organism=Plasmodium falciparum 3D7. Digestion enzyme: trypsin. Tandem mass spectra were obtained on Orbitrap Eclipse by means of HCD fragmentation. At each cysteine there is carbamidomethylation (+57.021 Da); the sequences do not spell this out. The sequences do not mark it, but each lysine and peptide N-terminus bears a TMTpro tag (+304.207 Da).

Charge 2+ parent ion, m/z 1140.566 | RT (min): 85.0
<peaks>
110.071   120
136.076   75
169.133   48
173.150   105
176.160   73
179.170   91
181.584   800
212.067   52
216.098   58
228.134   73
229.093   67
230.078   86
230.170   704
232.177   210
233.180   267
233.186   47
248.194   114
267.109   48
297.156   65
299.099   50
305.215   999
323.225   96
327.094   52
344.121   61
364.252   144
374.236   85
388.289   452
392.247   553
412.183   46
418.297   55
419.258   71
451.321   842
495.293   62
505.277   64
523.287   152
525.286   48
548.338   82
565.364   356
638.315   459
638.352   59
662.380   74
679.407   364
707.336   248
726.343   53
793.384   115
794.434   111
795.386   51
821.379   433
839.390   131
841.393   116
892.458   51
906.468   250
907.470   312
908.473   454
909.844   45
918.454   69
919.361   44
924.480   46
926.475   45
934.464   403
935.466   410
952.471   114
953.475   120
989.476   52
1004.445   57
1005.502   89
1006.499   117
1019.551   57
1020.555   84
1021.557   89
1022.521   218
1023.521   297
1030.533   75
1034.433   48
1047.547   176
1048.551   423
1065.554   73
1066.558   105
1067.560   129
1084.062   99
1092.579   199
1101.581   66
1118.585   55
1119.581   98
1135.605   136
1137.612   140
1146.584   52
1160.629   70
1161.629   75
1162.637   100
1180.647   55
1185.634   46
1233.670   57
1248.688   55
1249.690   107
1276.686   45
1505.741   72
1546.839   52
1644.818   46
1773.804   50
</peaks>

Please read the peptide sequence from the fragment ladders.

The precursor ion at m/z 1140.566 carries charge 2+, so its neutral mass is 2279.117 Da.

y series read C-terminus first; origin at water plus a proton (19.018):
y1 451.321: +432.303 = K(+304.21)
y2 565.364: +114.043 = N
y3 679.407: +114.043 = N
y4 794.434: +115.027 = D
y5 908.473: +114.039 = N
y6 1022.521: +114.048 = N
y7 1135.605: +113.084 = L/I
y8 1248.688: +113.083 = L/I
Remainder from the last y ion to MH+: 1031.44 = a stretch of undetermined residues

The b ladder begins at 1.007 (a proton) and is read from the N-terminus:
b1 392.247: +391.240 = S with the terminal +304.21
b2 523.287: +131.040 = M
b3 638.315: +115.028 = D
b ion 919.361: +281.046 = a stretch of undetermined residues

Across the two ladders, b 919.361 to the complement of y 1248.688: 113.08 = L/I

What the steps support is SMD[281.046 Da]LLLNNDNNK; they leave the rest open. I and L are not distinguished.

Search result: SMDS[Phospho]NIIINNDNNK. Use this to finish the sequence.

281.046: S[Phospho]N, 281.041 by calculation
The peptide's calculated mass is 2279.111 Da.

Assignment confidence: secure
Annotated peaks: whole tag = 305.22 | y1 = 451.32 | b1 = 392.25 | b3 = 638.32 | y5 = 908.47 | b5-H3PO4 = 821.38 | b6-H3PO4 iso1 = 935.47 | b6-H3PO4 = 934.46 | y3 = 679.41 | y2 = 565.36 | b4-H3PO4 = 707.34 | y6 = 1022.52 | b7-H3PO4 = 1047.55 | b2 = 523.29 | a1 = 364.25 | y7 = 1135.61 | y4 = 794.43 | b8-H3PO4 iso2 = 1162.64 | y6-NH3 = 1005.50 | y2-NH3 = 548.34 | b8-H3PO4 iso1 = 1161.63 | y3-NH3 = 662.38 | b8-H3PO4 = 1160.63 | b2-H2O = 505.28 | a2 = 495.29 | internal NND = 344.12 | y8 = 1248.69 | y7-NH3 = 1118.59 | b5 = 919.36